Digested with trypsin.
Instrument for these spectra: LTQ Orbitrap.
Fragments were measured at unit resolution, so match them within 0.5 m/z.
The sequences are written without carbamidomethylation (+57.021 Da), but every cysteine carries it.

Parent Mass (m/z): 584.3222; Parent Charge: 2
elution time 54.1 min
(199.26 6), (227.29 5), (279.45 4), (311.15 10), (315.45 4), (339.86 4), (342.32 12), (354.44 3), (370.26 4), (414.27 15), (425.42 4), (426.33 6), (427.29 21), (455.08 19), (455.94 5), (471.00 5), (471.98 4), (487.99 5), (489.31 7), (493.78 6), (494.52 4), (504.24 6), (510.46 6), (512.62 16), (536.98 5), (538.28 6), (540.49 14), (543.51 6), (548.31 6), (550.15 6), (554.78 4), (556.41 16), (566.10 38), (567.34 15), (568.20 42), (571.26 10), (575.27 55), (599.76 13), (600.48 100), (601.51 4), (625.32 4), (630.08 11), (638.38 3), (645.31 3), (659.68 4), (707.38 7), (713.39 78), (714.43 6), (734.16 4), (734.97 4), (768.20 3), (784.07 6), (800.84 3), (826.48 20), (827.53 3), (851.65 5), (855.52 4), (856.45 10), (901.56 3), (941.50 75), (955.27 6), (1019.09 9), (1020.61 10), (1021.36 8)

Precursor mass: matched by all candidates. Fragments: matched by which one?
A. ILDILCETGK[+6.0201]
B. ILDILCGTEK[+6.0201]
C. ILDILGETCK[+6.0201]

C fits best. b and y ions with a match: 10 for A, 9 for B and 13 for C.

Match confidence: confident, 99%
Identified fragments:
y3 414.27
y5 600.48
y6 713.39
y7 826.48
y8 941.50
b2 227.29
b3 342.32
b4 455.08
b5 568.20
b6 625.32
b8 855.52
a2 199.26
a4 427.29
a5 540.49
parent-H2O++ 575.27
b4 iso1 455.94
y5 iso1 601.51
y6 iso1 714.43